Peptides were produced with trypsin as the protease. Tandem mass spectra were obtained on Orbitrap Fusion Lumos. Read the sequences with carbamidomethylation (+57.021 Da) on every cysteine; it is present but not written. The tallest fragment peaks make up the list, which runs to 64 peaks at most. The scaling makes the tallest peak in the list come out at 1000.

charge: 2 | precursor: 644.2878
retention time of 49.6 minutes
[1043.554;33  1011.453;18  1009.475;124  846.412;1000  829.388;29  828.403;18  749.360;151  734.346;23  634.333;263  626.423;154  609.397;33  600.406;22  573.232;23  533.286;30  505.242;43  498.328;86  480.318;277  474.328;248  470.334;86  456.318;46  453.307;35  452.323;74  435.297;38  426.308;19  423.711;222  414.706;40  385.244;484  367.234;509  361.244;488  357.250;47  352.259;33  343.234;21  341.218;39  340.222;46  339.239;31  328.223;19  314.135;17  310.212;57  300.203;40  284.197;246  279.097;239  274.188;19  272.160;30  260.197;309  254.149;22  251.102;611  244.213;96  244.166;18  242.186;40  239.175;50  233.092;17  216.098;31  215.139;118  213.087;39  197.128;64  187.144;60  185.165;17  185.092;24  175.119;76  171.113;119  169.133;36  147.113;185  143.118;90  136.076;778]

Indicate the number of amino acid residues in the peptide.
It contains 10 residues.

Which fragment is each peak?
ion	m/z
imm(Y)	136.076
y1+	175.119
internal PD-CO	185.092
internal PD	213.087
a2+	251.102
y2+	274.188
b2+	279.097
internal PDT	314.135
y7-H2O++	414.706
y7++	423.711
y8++	505.242
y4+	533.286
internal PDTCV	573.232
y5+	634.333
y6+	749.360
y7-H2O+	828.403
y7-NH3+	829.388
y7+	846.412
y8+	1009.475

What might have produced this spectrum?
{"DYYPDTCVVR": "99%"}

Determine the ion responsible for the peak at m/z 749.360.
The identity of the m/z 749.360 peak is y6+: the last 6 residues (DTCVVR), charge 1+.

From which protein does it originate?
Uncharacterized protein (EHI_011550, C4M9J1), residues 572 to 581.

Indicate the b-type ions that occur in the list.
b2.